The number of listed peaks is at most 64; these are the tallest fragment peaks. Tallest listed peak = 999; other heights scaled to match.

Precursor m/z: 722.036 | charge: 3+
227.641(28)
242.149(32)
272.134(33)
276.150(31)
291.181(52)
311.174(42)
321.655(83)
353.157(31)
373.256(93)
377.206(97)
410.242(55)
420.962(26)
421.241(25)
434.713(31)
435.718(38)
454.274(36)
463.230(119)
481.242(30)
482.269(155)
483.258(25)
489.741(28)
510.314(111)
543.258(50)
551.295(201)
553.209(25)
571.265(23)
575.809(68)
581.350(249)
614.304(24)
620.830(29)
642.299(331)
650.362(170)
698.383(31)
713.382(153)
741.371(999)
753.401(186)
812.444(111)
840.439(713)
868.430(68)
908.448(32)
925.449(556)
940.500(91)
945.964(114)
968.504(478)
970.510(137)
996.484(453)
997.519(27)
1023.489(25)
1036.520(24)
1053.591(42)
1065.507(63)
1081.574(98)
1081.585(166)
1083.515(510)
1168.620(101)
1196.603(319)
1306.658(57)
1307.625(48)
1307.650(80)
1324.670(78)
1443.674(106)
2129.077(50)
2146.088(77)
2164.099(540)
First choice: RDPLC(+57.02)VVQLSAGDGDAHVVR
Certainty: 99%
Formula: C90H150N30O30S
Share of listed intensity explained: 83%
Protein match: Ribonuclease D (CCNA_03717, A0A0H3CFR3)
Position in protein: 34-53
Taxon: Caulobacter vibrioides
Neutral mass: 2163.086 Da
Peak labels: 242.149 is int QL | 272.134 is b(2) | 291.181 is y(5)²⁺ | 321.655 is b(5)²⁺ | 373.256 is y(3) | 377.206 is y(7)²⁺ | 434.713 is y(8)²⁺ | 454.274 is a(4) | 463.230 is y(9)²⁺ | 482.269 is b(4) | 489.741 is y(10)-H2O²⁺ | 510.314 is y(4) | 575.809 is b(10)-H2O²⁺ | 581.350 is y(5) | 614.304 is a(5) | 642.299 is b(5) | 713.382 is a(6) | 741.371 is b(6) | 753.401 is y(7) | 812.444 is a(7) | 840.439 is b(7) | 868.430 is y(8) | 925.449 is y(9) | 940.500 is a(8) | 945.964 is b(18)²⁺ | 968.504 is b(8) | 996.484 is y(10) | 1053.591 is a(9) | 1065.507 is y(11)-H2O | 1081.585 is b(9) | 1083.515 is y(11) | 1168.620 is b(10) | 1196.603 is y(12) | 1306.658 is y(13)-H2O | 1307.625 is y(13)-NH3 | 1324.670 is y(13) | 2164.099 is p

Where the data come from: The analysed material came from Caulobacter vibrioides NA1000. Recorded for this sample: strain: NA1000; material: whole cells. The protease used was trypsin. The spectra were recorded on timsTOF Pro.